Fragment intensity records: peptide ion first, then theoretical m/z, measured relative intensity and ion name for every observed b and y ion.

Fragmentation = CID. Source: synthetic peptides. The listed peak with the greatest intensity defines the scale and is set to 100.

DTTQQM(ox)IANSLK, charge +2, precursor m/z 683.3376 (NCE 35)
(217.082 2) b2
(260.197 7) y2
(318.130 1) b3
(323.200 1) y6^2
(347.229 13) y3
(446.188 4) b4
(460.747 1) y8^2
(461.272 27) y4
(524.776 13) y9^2
(532.309 30) y5
(574.247 7) b5
(575.300 49) y10^2
(625.824 100) y11^2
(645.393 18) y6
(721.282 7) b6
(792.428 22) y7
(834.366 15) b7
(905.403 17) b8
(920.487 33) y8
(1019.446 11) b9
(1048.546 7) y9
(1106.478 9) b10
(1149.593 3) y10
(1219.562 18) b11

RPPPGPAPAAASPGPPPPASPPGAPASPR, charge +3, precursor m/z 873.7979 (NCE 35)
(254.161 1) b2
(272.172 1) y2
(337.193 1) b7^2
(351.214 1) b3
(359.204 1) y3
(376.706 1) y8^2
(421.238 1) b9^2
(425.233 7) y9^2
(430.241 1) y4
(448.267 1) b4
(456.756 1) b10^2
(468.749 1) y10^2
(492.275 2) b11^2
(505.288 1) b5
(527.294 8) y5
(535.791 4) b12^2
(552.793 1) y12^2
(584.317 1) b13^2
(598.331 1) y6
(601.320 4) y13^2
(612.828 8) b14^2
(649.846 13) y14^2
(655.352 1) y7
(661.354 10) b15^2
(673.378 2) b7
(698.373 65) y15^2
(709.881 8) b16^2
(726.883 4) y16^2
(752.405 2) y8
(758.407 5) b17^2
(770.431 1) b8
(775.410 100) y17^2
(806.933 1) b18^2
(818.926 10) y18^2
(841.468 2) b9
(842.452 8) b19^2
(849.458 15) y9
(854.444 1) y19^2
(885.968 11) b20^2
(889.963 1) y20^2
(912.505 1) b10
(925.481 1) y21^2
(934.494 1) b21^2
(936.490 5) y10
(974.008 2) y22^2
(983.542 7) b11
(1007.527 1) y11
(1009.526 1) y23^2
(1011.531 1) b23^2
(1047.050 12) b24^2
(1070.574 47) b12
(1086.563 1) y25^2
(1104.580 4) y12
(1131.095 2) b26^2
(1135.090 1) y26^2
(1167.627 1) b13
(1174.611 3) b27^2
(1183.616 19) y27^2
(1201.632 6) y13
(1223.137 1) b28^2
(1224.648 24) b14
(1232.143 1) y28^2
(1298.685 9) y14
(1321.701 4) b15
(1395.738 4) y15
(1418.754 1) b16
(1452.759 2) y16
(1515.807 1) b17
(1549.812 2) y17
(1636.844 1) y18
(1683.897 1) b19
(1770.929 2) b20
(1778.918 1) y20

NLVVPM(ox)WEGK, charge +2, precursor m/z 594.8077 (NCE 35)
(204.134 1) y2
(228.134 24) b2
(327.203 73) b3
(333.177 1) y3
(382.176 3) y6^2
(426.271 40) b4
(431.710 1) y7^2
(481.244 2) y8^2
(519.256 2) y4
(523.324 1) b5
(537.786 3) y9^2
(666.292 1) y5
(670.359 1) b6
(763.344 100) y6
(856.439 1) b7
(862.413 96) y7
(961.481 64) y8
(985.481 2) b8
(1042.503 1) b9
(1074.565 1) y9

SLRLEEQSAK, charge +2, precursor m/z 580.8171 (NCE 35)
(201.123 7) b2
(218.150 12) y2
(300.179 3) b5^2
(305.182 19) y3
(357.224 16) b3
(428.730 5) b7^2
(433.241 31) y4
(470.309 8) b4
(472.246 8) b8^2
(480.759 7) y8^2
(507.764 6) b9^2
(537.301 3) y9^2
(562.283 40) y5
(599.351 49) b5
(691.326 9) y6
(728.394 71) b6
(804.410 23) y7
(856.452 42) b7
(943.484 45) b8
(960.511 2) y8
(1014.521 100) b9

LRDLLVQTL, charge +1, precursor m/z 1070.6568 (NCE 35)
(361.208 1) y3
(385.219 10) b3
(460.277 1) y4
(498.303 3) b4
(573.361 1) y5
(611.388 8) b5
(686.445 1) y6
(710.456 11) b6
(801.472 1) y7
(838.515 15) b7
(939.562 16) b8
(957.573 100) y8

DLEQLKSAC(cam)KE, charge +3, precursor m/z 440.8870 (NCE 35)
(148.060 1) y1
(218.597 1) y3^2
(229.118 8) b2
(254.115 1) y4^2
(276.155 1) y2
(297.631 2) y5^2
(358.161 2) b3
(361.679 3) y6^2
(364.203 4) b6^2
(407.719 1) b7^2
(418.221 5) y7^2
(436.186 1) y3
(443.237 1) b8^2
(482.250 8) y8^2
(486.219 1) b4
(507.223 1) y4
(523.253 1) b9^2
(546.771 100) y9^2
(587.300 1) b10^2
(594.255 6) y5
(599.304 2) b5
(603.313 1) y10^2
(722.350 1) y6
(727.398 1) b6
(814.430 1) b7
(835.434 1) y7
(885.468 1) b8
(963.493 1) y8
(1045.498 1) b9
(1092.535 1) y9

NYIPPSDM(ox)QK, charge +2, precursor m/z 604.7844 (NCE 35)
(275.171 1) y2
(278.114 11) b2
(361.163 1) y6^2
(391.198 53) b3
(409.689 7) y7^2
(422.207 1) y3
(466.231 5) y8^2
(488.250 1) b4
(547.763 1) y9^2
(585.303 1) b5
(624.266 1) y5
(672.335 1) b6
(721.319 1) y6
(787.362 1) b7
(818.371 100) y7
(931.455 6) y8
(934.398 1) b8
(1062.456 1) b9

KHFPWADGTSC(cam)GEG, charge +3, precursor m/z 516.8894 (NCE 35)
(205.082 2) y2
(207.118 1) b3^2
(262.103 3) y3
(266.161 1) b2
(348.684 2) b5^2
(384.203 4) b6^2
(413.230 3) b3
(422.134 6) y4
(441.716 4) b7^2
(520.751 2) b9^2
(564.267 12) b10^2
(610.214 2) y6
(644.282 72) b11^2
(667.235 1) y7
(672.793 92) b12^2
(696.362 1) b5
(710.783 4) y13^2
(737.314 100) b13^2
(767.399 1) b6
(782.262 1) y8
(853.299 1) y9
(882.426 1) b7
(939.447 1) b8
(1039.379 1) y10
(1040.495 1) b9
(1127.527 1) b10

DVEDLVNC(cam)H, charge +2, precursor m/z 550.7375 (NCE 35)
(156.077 1) y1
(215.103 19) b2
(265.113 1) y4^2
(316.107 8) y2
(321.655 1) y5^2
(344.145 11) b3
(379.169 1) y6^2
(430.150 100) y3
(443.690 38) y7^2
(459.172 16) b4
(493.224 4) y8^2
(529.219 66) y4
(572.256 48) b5
(642.303 16) y5
(671.325 78) b6
(757.330 48) y6
(785.368 7) b7
(886.372 65) y7
(945.398 2) b8
(985.441 1) y8

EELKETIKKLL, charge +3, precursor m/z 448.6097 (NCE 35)
(132.102 3) y1
(187.144 1) y3^2
(245.186 3) y2
(251.192 1) y4^2
(259.092 2) b2
(307.734 4) y5^2
(315.161 1) b5^2
(358.257 36) y6^2
(365.685 1) b6^2
(372.177 1) b3
(373.281 3) y3
(422.779 15) y7^2
(486.274 1) b8^2
(486.826 20) y8^2
(500.271 1) b4
(501.376 14) y4
(543.368 25) y9^2
(550.322 4) b9^2
(606.864 100) b10^2
(614.460 2) y5
(629.314 2) b5
(715.508 1) y6
(730.362 1) b6
(843.446 1) b7
(844.550 1) y7
(971.541 1) b8
(972.645 1) y8
(1085.729 1) y9
(1099.636 1) b9